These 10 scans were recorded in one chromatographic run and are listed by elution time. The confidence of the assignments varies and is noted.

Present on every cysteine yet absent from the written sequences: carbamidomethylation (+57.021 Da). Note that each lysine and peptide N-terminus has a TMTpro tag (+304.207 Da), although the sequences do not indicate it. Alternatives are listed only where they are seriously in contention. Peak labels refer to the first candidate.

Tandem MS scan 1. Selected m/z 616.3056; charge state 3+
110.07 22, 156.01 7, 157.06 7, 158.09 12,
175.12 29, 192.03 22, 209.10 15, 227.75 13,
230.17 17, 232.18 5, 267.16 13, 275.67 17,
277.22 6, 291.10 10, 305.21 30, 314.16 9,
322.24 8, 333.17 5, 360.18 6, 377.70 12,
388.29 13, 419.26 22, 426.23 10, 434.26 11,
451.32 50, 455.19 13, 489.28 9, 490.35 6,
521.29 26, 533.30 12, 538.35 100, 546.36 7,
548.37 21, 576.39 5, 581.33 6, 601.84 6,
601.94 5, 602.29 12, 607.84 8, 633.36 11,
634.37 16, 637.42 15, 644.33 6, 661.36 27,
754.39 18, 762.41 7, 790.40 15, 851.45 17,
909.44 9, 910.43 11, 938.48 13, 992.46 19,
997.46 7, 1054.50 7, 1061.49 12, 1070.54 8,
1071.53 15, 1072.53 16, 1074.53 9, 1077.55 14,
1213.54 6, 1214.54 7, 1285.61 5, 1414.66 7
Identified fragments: none made
Best candidate: not identified

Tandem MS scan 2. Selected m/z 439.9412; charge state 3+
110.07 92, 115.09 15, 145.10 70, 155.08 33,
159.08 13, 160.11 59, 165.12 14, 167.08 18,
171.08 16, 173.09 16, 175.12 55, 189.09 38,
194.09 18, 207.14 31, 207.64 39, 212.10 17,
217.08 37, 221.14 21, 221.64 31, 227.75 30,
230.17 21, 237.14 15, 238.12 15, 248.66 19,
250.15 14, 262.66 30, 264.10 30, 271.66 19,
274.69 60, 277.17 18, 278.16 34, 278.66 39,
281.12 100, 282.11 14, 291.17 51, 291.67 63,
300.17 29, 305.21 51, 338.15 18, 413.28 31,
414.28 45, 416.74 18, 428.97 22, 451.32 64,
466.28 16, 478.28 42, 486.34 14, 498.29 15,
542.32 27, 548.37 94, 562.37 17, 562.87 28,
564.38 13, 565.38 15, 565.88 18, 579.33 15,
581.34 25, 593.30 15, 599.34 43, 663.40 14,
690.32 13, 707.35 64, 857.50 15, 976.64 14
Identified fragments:
- y1 +R, 175.12
- y4 +VVL, 486.34
- y7 +YAH, 857.50
- b4²⁺, 416.74
- b5²⁺ +V, 466.28
- immonium H, 110.07
- tag ion, 305.21
Best candidate: RYAHVVLR
Probability correct: 45%

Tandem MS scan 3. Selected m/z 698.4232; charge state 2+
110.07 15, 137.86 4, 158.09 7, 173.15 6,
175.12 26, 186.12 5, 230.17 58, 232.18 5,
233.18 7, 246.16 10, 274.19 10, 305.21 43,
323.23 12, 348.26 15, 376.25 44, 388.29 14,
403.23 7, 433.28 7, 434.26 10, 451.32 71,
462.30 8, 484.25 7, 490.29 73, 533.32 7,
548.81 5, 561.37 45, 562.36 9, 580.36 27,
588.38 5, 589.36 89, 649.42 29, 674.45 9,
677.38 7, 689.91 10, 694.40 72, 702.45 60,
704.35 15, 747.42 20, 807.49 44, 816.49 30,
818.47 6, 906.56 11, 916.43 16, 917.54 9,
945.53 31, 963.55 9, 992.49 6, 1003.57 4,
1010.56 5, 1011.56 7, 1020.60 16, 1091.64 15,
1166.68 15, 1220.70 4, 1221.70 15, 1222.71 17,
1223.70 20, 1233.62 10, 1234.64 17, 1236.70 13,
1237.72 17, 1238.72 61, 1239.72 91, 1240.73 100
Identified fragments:
- y1 +K, 451.32
- y2 +E, 580.36
- y3 +N, 694.40
- y4 +I, 807.49
- y5 +V, 906.56
- y6 +N, 1020.60
- b1 +A, 376.25
- b2 +N, 490.29
- b3 +V, 589.36
- b4 +I, 702.45
- b5 +N, 816.49
- b6 +E, 945.53
- y3-NH3, 677.38
- y6-NH3, 1003.57
- a1, 348.26
- a2, 462.30
- a3, 561.37
- a4, 674.45
- a6, 917.54
- prec-NH3²⁺, 689.91
- tag ion, 305.21
Best candidate: ANVINEK
Probability correct: 95%
Calculated monoisotopic mass: 1394.8379 Da

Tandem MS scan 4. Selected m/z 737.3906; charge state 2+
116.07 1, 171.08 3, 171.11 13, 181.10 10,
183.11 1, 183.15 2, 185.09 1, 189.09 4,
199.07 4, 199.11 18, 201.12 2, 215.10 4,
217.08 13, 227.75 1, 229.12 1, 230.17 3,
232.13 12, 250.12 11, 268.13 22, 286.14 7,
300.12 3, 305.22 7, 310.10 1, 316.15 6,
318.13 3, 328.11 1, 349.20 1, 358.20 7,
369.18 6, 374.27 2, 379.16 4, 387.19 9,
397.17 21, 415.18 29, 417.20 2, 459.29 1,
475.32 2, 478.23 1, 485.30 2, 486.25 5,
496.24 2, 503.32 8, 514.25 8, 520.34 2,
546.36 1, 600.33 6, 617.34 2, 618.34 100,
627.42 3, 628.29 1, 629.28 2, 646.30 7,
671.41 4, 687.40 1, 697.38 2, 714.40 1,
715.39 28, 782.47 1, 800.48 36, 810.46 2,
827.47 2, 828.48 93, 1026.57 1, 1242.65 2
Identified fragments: none made
Best candidate: no confident match

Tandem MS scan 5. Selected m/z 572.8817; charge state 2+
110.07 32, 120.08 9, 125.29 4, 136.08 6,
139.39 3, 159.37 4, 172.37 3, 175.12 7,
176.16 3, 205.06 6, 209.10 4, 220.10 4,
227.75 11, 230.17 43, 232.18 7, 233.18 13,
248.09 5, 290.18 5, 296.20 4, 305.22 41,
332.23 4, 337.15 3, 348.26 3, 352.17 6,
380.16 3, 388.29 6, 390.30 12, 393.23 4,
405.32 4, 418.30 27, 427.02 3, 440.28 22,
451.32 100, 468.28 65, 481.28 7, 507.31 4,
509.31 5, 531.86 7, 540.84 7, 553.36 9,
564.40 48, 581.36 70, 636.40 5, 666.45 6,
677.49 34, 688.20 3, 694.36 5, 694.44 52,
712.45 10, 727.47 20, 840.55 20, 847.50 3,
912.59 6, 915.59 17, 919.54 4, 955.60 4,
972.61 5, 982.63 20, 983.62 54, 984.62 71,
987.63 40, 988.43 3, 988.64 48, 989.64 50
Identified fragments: none made
Best candidate: no reliable match

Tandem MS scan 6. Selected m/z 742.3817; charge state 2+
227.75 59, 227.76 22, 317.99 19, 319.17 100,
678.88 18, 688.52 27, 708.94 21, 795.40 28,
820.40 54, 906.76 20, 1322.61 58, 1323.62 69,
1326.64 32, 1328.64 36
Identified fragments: none made
Best candidate: no confident match

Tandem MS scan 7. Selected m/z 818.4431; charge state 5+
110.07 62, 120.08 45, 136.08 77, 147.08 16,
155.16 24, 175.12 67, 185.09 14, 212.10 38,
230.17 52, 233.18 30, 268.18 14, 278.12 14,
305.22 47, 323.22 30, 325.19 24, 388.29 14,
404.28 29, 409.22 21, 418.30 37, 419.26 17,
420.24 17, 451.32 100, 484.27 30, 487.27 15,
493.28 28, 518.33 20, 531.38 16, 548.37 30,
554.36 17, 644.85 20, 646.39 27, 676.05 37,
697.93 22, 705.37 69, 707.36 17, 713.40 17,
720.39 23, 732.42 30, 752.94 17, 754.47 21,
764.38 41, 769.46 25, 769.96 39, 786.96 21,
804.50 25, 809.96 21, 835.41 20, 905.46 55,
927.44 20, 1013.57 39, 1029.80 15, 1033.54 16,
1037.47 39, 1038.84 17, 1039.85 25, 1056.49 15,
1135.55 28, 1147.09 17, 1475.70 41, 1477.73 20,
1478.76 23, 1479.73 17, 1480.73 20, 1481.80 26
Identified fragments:
- y1 +K, 451.32
- y4²⁺ +SHK, 554.36
- y13²⁺, 1013.57
- y13³⁺, 676.05
- b1 +D, 420.24
- b4 +TGE, 707.36
- b5 +G, 764.38
- b6 +Y, 927.44
- b11, 1480.73
- b7-H2O, 1037.47
- internal-PGG, 212.10
- internal-PNI, 325.19
- immonium H, 110.07
- immonium Y, 136.08
- tag ion, 305.22
Best candidate: DTGEGYQTPNIILDIQPGGNHVIEDSHKK
Probability correct: 90%
Calculated monoisotopic mass: 4087.1796 Da

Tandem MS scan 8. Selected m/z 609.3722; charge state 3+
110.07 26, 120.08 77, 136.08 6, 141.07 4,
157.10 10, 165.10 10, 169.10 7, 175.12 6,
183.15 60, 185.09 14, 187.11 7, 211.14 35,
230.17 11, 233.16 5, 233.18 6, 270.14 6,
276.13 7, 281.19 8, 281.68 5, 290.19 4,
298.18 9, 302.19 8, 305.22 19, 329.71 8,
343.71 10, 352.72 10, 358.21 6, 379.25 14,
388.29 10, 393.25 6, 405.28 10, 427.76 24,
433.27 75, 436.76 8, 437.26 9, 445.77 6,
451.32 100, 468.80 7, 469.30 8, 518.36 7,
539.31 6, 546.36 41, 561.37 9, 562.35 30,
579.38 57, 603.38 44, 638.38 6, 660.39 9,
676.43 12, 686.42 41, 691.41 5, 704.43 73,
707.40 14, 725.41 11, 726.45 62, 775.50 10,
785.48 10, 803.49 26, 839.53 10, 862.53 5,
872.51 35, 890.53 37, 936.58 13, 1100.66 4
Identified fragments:
- y1 +K, 451.32
- y5, 936.58
- y5²⁺, 468.80
- b3 +GLS, 562.35
- b5 +LQ, 803.49
- b6 +S, 890.53
- y2-H2O²⁺, 281.68
- b5-H2O, 785.48
- b6-H2O, 872.51
- a5, 775.50
- a6, 862.53
- tag ion, 305.22
- y5²⁺ 13C, 469.30
Best candidate: GLSLQSSRIEK
Probability correct: 35%

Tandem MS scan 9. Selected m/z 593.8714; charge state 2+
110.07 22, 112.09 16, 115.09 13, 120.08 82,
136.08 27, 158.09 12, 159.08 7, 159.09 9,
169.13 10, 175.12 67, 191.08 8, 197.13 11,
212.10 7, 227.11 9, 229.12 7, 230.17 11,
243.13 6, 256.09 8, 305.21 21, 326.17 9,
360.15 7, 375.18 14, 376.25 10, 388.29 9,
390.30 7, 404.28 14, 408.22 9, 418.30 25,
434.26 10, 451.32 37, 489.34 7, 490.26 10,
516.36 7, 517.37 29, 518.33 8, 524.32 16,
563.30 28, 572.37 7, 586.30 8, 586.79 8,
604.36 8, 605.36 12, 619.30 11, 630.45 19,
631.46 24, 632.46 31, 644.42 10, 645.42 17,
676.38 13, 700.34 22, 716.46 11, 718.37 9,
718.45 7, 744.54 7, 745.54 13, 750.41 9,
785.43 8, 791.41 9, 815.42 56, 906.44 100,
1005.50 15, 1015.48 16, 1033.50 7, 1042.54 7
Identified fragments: none made
Best candidate: unassigned

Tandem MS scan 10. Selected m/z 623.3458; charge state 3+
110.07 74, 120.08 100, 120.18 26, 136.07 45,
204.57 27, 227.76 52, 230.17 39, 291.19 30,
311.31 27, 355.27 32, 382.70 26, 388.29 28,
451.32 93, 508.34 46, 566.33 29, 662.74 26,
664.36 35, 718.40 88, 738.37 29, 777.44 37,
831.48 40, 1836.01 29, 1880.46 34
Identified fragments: none made
Best candidate: unidentified

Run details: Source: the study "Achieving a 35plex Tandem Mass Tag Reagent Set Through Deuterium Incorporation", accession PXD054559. The specimen is from Homo sapiens. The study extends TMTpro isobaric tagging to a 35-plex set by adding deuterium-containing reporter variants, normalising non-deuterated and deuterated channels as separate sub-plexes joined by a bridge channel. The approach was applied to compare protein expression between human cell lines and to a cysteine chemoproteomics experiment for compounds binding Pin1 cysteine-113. Experimental condition: material: cells. Protease: trypsin. Fragmentation technique: HCD.